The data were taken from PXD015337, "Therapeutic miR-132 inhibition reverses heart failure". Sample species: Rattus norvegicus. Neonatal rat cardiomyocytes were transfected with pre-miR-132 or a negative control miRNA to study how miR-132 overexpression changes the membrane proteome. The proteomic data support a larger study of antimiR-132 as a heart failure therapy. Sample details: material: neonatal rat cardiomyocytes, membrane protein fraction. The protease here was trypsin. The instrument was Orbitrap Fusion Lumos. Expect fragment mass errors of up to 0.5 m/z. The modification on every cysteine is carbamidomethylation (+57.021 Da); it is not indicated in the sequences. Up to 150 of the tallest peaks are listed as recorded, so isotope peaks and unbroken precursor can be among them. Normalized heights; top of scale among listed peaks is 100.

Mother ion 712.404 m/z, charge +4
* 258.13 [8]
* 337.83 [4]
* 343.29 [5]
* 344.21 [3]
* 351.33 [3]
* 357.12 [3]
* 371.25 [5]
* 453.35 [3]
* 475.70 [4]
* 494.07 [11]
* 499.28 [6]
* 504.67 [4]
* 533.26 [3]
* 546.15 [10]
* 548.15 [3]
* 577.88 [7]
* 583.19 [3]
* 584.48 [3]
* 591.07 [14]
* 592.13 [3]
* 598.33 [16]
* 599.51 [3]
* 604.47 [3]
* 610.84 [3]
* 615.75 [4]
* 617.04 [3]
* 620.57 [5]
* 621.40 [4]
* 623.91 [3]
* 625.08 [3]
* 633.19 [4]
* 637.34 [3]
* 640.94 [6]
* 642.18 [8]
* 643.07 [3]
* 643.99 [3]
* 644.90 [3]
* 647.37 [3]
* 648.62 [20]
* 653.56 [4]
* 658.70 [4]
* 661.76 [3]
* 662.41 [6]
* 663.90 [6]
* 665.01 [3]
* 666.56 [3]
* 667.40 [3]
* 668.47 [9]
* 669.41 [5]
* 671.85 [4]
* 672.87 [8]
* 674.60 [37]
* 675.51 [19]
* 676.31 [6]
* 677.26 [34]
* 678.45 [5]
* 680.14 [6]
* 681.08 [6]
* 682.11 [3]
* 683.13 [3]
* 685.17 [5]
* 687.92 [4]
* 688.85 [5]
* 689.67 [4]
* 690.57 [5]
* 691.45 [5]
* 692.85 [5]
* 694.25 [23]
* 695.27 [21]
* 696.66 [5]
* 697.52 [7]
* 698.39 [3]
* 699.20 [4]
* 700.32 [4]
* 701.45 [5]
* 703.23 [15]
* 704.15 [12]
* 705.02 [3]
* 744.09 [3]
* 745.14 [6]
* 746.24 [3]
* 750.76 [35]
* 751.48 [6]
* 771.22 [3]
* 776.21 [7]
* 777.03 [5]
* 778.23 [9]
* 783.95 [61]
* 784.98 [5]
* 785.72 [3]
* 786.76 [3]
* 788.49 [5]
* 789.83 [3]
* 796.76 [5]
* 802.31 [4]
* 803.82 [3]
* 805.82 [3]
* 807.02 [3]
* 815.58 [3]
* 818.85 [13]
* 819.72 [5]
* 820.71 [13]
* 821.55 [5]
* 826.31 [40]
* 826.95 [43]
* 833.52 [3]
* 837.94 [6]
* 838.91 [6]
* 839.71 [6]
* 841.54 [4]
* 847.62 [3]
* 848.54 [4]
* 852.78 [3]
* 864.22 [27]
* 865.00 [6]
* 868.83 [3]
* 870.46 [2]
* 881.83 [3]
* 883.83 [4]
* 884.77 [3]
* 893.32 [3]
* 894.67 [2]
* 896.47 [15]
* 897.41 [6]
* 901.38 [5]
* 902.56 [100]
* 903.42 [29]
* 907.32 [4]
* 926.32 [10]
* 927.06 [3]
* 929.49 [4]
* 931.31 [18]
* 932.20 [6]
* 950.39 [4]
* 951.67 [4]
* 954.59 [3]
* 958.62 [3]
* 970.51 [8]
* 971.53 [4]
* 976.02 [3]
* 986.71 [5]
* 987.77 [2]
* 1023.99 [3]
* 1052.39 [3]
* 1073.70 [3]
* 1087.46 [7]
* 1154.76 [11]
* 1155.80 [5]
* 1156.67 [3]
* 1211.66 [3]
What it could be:
1) AADLQVQVTREPQKKPAPSQPLLFGK - 99%
Elemental formula: C128H212N36O37
Calculated monoisotopic mass: 2845.5814 Da
Explained intensity: 38%
Cleavages seen: 10 of 25
Measured neutral mass: 2845.587 Da
What each peak is: b3 (258.13); y3 (351.33); b4 (371.25); y9(2+) (494.07); b5 (499.28); y15(3+) (546.15); b6 (598.33); b6 isotope (599.51); y6 (674.60); y6 isotope (675.51); y20(3+) (750.76); y21(3+) (783.95); y15(2+) (818.85); y22(3+) (826.31); y23(3+) (864.22); y24(3+) (902.56); b9 or y25(3+) (926.32); b17(2+) (931.31); y9 (986.71); y9 isotope (987.77); y11 (1154.76); y11 isotope (1155.80); b11 (1211.66)